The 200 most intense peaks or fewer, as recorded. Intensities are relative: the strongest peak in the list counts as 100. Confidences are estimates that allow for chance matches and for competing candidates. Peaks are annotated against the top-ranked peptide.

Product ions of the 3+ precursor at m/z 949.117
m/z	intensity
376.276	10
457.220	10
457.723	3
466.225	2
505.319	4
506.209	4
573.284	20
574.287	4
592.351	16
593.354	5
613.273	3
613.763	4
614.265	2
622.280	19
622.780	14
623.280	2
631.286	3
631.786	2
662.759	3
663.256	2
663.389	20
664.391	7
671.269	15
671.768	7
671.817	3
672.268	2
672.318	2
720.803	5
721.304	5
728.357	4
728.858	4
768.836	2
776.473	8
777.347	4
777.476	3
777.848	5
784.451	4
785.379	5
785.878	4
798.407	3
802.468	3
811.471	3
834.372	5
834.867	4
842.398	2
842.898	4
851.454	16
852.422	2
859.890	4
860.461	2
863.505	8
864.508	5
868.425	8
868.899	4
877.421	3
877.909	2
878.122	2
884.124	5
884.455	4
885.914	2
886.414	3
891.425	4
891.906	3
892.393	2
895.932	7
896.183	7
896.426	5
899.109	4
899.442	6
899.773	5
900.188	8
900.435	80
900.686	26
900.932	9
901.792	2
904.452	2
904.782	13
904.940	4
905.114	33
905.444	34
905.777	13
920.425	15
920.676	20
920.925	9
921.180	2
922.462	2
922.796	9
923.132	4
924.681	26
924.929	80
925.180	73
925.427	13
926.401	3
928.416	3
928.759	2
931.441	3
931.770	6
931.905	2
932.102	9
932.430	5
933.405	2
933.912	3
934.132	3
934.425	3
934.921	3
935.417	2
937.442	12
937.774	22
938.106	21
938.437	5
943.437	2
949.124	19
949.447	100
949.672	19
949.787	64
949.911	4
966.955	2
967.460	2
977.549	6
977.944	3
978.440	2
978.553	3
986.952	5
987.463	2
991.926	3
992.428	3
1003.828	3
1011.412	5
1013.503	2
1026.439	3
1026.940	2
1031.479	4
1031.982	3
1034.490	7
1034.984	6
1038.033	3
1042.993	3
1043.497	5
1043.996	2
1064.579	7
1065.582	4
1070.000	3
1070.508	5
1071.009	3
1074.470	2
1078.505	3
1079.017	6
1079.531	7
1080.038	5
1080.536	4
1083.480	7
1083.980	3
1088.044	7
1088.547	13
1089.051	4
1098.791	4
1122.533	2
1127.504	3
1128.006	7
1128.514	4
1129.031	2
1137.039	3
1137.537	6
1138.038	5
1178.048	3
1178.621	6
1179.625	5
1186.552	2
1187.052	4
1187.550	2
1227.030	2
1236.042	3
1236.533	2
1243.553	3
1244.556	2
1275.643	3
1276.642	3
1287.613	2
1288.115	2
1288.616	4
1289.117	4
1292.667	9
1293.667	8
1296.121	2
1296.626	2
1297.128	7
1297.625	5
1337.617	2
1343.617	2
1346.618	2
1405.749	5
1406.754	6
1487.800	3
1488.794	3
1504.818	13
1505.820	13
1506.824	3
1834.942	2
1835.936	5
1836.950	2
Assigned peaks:
  376.276 y1 +K(tmt)
  505.319 y2 +E
  592.351 y3 +S
  663.389 y4 +A
  776.473 y5 +L
  863.505 y6 +S
  977.549 y7 +N
  1064.579 y8 +S
  1178.621 y9 +N
  1292.667 y10 +N
  1405.749 y11 +L
  1504.818 y12 +V
  1834.942 y15 +TND
  1137.039 y18 2+ +RS(ph)D
  573.284 b3 +(tmt)-NND
  1011.412 b6 +RS(ph)D
  506.209 b6 2+
  671.269 b9 2+ +TND
  720.803 b10 2+ +V
  777.347 b11 2+ +L
  834.372 b12 2+ +N
  991.926 b15 2+ +NSN
  1127.504 b18 2+ +SLA
  1275.643 y10-NH3
  1487.800 y12-NH3
  1088.044 y18-H3PO4 2+
  798.407 b5-H3PO4
  457.220 b6-H3PO4 2+
  1243.553 b9-H3PO4
  622.280 b9-H3PO4 2+
  662.759 b9-NH3 2+
  671.817 b10-H3PO4 2+
  728.357 b11-H3PO4 2+
  768.836 b11-NH3 2+
  785.379 b12-H3PO4 2+
  842.398 b13-H3PO4 2+
  885.914 b14-H3PO4 2+
  1026.439 b16-H2O 2+
  1042.993 b17-H3PO4 2+
  1083.480 b17-NH3 2+
  1078.505 b18-H3PO4 2+
  1186.552 b20-H3PO4 2+
  1227.030 b20-NH3 2+
  943.437 parent-NH3 3+
  949.124 parent 3+
  457.723 b6-H3PO4 2+ iso1
  574.287 b3 iso1
  593.354 y3 iso1
  622.780 b9-H3PO4 2+ iso1
  623.280 b9-H3PO4 2+ iso2
  663.256 b9-NH3 2+ iso1
  664.391 y4 iso1
  671.768 b9 2+ iso1
  672.268 b9 2+ iso2
  672.318 b10-H3PO4 2+ iso1
  721.304 b10 2+ iso1
  728.858 b11-H3PO4 2+ iso1
  777.476 y5 iso1
  777.848 b11 2+ iso1
  785.878 b12-H3PO4 2+ iso1
  834.867 b12 2+ iso1
  842.898 b13-H3PO4 2+ iso1
  864.508 y6 iso1
  886.414 b14-H3PO4 2+ iso1
  978.553 y7 iso1
  992.428 b15 2+ iso1
  1026.940 b16-H2O 2+ iso1
  1043.497 b17-H3PO4 2+ iso1
  1043.996 b17-H3PO4 2+ iso2
  1065.582 y8 iso1
  1083.980 b17-NH3 2+ iso1
  1088.547 y18-H3PO4 2+ iso1
  1089.051 y18-H3PO4 2+ iso2
  1128.006 b18 2+ iso1
  1128.514 b18 2+ iso2
  1137.537 y18 2+ iso1
  1138.038 y18 2+ iso2
  1179.625 y9 iso1
  1187.052 b20-H3PO4 2+ iso1
  1187.550 b20-H3PO4 2+ iso2
  1244.556 b9-H3PO4 iso1
  1276.642 y10-NH3 iso1
  1293.667 y10 iso1
  1406.754 y11 iso1
  1488.794 y12-NH3 iso1
  1505.820 y12 iso1
  1506.824 y12 iso2
Leading candidate: (tmt)-NNDRS(ph)DTNDVLNNSNSLASEK(tmt)
Est. probability: 0.98
Modifications: a TMT 6/10/11-plex tag on the N-terminus, phosphorylation on S5 and a TMT 6/10/11-plex tag on K21
Elemental formula: C105[13C]8H188N33[15N]2O48P
Share of listed intensity explained: 32%
Backbone bonds with an ion: 14 of 20
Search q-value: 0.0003
Protein: Rad21/Rec8-like protein N-terminal domain-containing protein (PF3D7_1440100, Q8IL69)
Precursor neutral mass: 2844.329 Da

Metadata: The sample comes from Plasmodium falciparum 3D7. Sample details: strain: 3D7 DiCre PP7-HA:loxP; material: schizonts (saponin-lysed parasite pellet); medium: RPMI 1640 with Albumax II in human erythrocytes; extract: SMOAC phosphopeptide enrichment, basic reversed-phase fractionation; tmt channels: vehicle (DMSO) vs rapamycin-induced PP7 disruption, 5 each; fraction: fraction 4. Protease: trypsin. MS/MS on Orbitrap Eclipse, fragmentation by CID.